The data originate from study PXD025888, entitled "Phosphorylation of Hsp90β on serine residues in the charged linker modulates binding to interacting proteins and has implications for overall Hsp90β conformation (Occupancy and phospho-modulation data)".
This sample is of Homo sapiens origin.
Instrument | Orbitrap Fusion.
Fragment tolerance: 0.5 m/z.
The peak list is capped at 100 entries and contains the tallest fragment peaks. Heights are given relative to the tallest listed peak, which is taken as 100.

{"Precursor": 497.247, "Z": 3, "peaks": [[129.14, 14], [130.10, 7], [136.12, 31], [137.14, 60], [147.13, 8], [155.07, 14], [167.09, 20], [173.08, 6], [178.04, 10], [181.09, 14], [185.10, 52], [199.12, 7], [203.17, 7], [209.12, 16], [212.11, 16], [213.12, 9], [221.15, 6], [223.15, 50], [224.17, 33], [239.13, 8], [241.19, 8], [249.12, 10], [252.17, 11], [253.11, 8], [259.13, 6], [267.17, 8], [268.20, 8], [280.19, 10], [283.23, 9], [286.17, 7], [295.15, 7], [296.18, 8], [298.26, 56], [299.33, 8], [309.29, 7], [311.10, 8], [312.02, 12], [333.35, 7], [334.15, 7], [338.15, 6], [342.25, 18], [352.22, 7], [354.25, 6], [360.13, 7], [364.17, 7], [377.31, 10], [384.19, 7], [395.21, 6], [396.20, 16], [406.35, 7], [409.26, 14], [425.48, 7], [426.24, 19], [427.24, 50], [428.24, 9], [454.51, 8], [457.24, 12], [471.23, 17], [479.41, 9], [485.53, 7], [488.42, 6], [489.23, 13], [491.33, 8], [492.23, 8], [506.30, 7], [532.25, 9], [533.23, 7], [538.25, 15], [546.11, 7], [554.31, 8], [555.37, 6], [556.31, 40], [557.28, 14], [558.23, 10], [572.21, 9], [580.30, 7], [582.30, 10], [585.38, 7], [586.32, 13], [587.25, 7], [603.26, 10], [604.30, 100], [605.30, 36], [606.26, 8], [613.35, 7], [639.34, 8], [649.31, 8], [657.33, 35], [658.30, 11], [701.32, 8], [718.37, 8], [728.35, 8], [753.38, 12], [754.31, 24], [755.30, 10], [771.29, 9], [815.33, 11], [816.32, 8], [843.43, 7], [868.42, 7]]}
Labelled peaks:
167.09 y(1)-H2O+
185.10 y(1)+
199.12 a(2)+
209.12 b(2)-H2O+
280.19 y(2)-H2O+
286.17 a(3)+
298.26 y(2)+
360.13 b(7)++
409.26 y(3)-H2O+
427.24 y(3)+
428.24 y(3)+ M+1
489.23 b(5)-H2O+
491.33 prec-H2O+++
492.23 y(8)++
532.25 b(10)++
538.25 y(4)-H2O+
556.31 y(4)+
557.28 y(4)+ M+1
604.30 b(6)-H2O+
605.30 b(6)-H2O+ M+1
639.34 y(5)-H2O+
657.33 y(5)+
658.30 y(5)+ M+1
701.32 b(7)-H2O+
754.31 y(6)-NH3+
755.30 y(6)-NH3+ M+1
771.29 y(6)+
815.33 b(8)-H2O+
868.42 y(7)+
Sequence: EPSK[+8.0142]GDPNTEEIR[+10.0083]
Confidence: 99%
Chemical formula: C48[13C]12H98N12[15N]6O25; Calculated monoisotopic mass: 1488.7175 Da; Backbone bonds with an ion: 8 of 12; From protein: Alpha-taxilin (TXLNA, P40222); Location: 134-146; Species: Homo sapiens; Neutral mass: 1488.719 Da; Order not shown by the fragments: E1-G5